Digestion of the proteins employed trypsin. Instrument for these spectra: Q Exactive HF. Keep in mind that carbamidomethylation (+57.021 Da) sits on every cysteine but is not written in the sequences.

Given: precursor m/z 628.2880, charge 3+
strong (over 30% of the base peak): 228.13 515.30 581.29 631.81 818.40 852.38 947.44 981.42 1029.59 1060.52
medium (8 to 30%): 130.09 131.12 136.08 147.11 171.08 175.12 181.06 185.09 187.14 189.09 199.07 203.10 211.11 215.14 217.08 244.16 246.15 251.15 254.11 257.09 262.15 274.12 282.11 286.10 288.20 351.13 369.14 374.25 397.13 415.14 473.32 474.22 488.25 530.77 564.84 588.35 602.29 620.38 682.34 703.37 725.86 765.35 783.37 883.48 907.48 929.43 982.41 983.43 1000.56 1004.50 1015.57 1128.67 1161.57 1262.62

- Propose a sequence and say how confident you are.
  * ESTDSTTTLEDDDVKAR (prob. 0.99)

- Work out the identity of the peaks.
  175.12 y1 | 246.15 y2 | 374.25 y3 | 473.32 y4 | 588.35 y5 | 703.37 y6 | 818.40 y7 | 947.44 y8 | 474.22 y8(2+) | 1060.52 y9 | 530.77 y9(2+) | 1161.57 y10 | 581.29 y10(2+) | 1262.62 y11 | 631.81 y11(2+) | 682.34 y12(2+) | 725.86 y13(2+) | 783.37 y14(2+) | 217.08 b2 | 929.43 y8-18 | 199.07 b2-18 | 415.14 b4-18 | 189.09 a2